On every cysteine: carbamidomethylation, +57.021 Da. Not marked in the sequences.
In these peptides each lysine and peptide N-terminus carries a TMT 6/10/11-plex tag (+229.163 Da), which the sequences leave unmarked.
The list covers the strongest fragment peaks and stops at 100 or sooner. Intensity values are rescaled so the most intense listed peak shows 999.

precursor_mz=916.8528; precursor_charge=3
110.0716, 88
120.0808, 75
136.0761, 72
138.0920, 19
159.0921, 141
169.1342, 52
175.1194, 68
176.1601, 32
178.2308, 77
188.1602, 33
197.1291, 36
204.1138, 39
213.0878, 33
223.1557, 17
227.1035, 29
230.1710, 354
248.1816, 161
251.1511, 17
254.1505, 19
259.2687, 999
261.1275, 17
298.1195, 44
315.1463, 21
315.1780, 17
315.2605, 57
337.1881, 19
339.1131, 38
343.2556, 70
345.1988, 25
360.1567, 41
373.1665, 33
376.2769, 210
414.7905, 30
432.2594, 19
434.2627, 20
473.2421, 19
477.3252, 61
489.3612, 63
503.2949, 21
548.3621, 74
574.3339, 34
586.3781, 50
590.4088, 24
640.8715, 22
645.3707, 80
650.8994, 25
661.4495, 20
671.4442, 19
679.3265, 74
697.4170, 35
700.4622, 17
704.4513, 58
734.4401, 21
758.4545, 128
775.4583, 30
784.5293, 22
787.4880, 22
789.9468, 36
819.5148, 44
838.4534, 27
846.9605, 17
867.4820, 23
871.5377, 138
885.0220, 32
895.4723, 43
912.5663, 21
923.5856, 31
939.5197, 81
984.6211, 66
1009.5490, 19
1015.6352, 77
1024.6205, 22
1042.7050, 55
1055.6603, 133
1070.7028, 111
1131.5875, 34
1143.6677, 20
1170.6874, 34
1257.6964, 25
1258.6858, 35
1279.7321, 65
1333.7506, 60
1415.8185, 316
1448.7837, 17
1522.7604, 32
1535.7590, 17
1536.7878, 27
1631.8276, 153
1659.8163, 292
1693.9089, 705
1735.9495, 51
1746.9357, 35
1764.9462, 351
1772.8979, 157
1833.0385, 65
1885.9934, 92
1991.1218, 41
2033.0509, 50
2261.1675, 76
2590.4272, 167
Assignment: LQKLETEDYDAIILAAAGLSR
Confidence: firm, 99%
Mods: only the fixed ones; Monoisotopic mass: 2747.5475 Da; From protein: Porphobilinogen deaminase (hemC, P16616); Protein positions: 155-175; Species: Bacillus subtilis
Ions assigned: 136.0761 imm Y; 175.1194 y1+; 230.1710 intact tag; 315.2605 a1+; 343.2556 b1+; 414.7905 b3++; 432.2594 y4+; 503.2949 y5+; 574.3339 y6+; 586.3781 b6++; 645.3707 y7+; 650.8994 b7++; 758.4545 y8+; 789.9468 b9++; 838.4534 b10-H2O++; 871.5377 y9+; 939.5197 b12++; 984.6211 y10+; 1042.7050 a5+; 1055.6603 y11+; 1070.7028 b5+; 1170.6874 y12+; 1333.7506 y13+; 1415.8185 b8+; 1448.7837 y14+; 1693.9089 b10+; 1746.9357 b11-H2O+; 1764.9462 b11+; 1991.1218 b13+

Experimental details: In terms of species, the sample is from Bacillus subtilis PY79. The sample: strain: PY79; material: mature spores; extract: high pH reversed-phase peptide fraction; fraction: 6. Peptides were produced with trypsin as the protease. Which instrument? Orbitrap Fusion.